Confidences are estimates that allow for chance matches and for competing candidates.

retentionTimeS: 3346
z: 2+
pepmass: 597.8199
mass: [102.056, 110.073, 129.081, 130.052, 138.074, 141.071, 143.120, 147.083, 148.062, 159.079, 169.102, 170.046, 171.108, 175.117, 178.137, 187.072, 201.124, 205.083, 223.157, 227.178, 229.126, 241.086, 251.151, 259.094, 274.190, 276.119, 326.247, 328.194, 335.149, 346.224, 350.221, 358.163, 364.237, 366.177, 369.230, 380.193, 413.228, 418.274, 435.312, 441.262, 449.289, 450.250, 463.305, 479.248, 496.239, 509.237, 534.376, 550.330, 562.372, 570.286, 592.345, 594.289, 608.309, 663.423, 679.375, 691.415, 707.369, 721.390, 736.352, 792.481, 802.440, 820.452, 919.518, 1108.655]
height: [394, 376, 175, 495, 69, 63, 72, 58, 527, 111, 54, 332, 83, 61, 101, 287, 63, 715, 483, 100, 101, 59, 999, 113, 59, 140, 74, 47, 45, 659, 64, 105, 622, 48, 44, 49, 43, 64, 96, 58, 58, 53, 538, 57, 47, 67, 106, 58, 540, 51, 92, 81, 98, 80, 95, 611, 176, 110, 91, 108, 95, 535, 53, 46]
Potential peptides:
1) HLIVVEEVAGE (0.99)
Modifications: none
Chemical formula: C53H87N13O18
Monoisotopic mass: 1193.6292 Da
Backbone bonds with an ion: 9 of 10
Protein's organism: Corynebacterium glutamicum
Measured neutral mass: 1193.625 Da
Ions assigned: 102.056 = imm E, 110.073 = imm H, 130.052 = y1-H2O, 148.062 = y1, 187.072 = y2-H2O, 205.083 = y2, 223.157 = a2, 227.178 = int LI, 251.151 = b2, 259.094 = int EE, 276.119 = y3, 326.247 = int LIV, 346.224 = b3-H2O, 358.163 = int VEE, 364.237 = b3, 435.312 = a4, 463.305 = b4, 534.376 = a5, 562.372 = b5, 663.423 = a6, 691.415 = b6, 802.440 = b7-H2O, 820.452 = b7, 919.518 = b8

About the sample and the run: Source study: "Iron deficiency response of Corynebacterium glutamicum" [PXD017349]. Species sampled: Corynebacterium glutamicum ATCC 13032. Proteins were digested with trypsin. Tandem mass spectra were obtained on TripleTOF 6600.